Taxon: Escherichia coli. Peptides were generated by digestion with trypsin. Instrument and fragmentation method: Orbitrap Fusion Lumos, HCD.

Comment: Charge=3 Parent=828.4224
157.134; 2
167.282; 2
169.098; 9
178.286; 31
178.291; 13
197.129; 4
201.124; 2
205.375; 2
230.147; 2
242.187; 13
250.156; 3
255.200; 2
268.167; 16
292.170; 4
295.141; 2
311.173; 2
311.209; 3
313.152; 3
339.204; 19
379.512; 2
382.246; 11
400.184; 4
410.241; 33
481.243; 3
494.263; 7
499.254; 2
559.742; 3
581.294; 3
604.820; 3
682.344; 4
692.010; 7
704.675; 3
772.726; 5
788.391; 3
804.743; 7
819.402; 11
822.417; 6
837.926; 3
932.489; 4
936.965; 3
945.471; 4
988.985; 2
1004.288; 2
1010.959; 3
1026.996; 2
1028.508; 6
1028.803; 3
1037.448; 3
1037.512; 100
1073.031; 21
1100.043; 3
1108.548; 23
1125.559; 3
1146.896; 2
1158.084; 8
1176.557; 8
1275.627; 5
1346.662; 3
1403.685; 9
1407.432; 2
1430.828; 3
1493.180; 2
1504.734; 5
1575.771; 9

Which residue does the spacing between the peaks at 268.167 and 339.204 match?
Peak-to-peak difference 71.037; matches alanine (A), residue mass 71.037.

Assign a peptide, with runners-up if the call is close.
APVAAPSQSVATGAVN[+0.9840]EIHTSPYSK
Probability: 95%

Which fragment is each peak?
169.10 b2, 197.13 int. PV, 250.16 b3-18, 268.17 b3, 295.14 int. PSQ-18, 311.21 a4, 313.15 int. PSQ, 339.20 b4, 382.25 a5, 400.18 int. PSQS, 410.24 b5, 481.24 int. EIHT, 494.26 y4, 499.25 int. PSQSV, 581.29 y5, 682.34 y6, 788.39 y15^2+, 804.74 y24^3+, 819.40 y7, 822.42 prec-18^3+, 837.93 y16^2+, 932.49 y8, 945.47 y18^2+, 988.99 y19^2+, 1028.51 y20-18^2+, 1037.51 y20^2+, 1073.03 y21^2+, 1100.04 y22-17^2+, 1108.55 y22^2+, 1125.56 b23^2+, 1158.08 y23^2+, 1176.56 y10, 1275.63 y11, 1346.66 y12, 1403.69 y13, 1504.73 y14, 1575.77 y15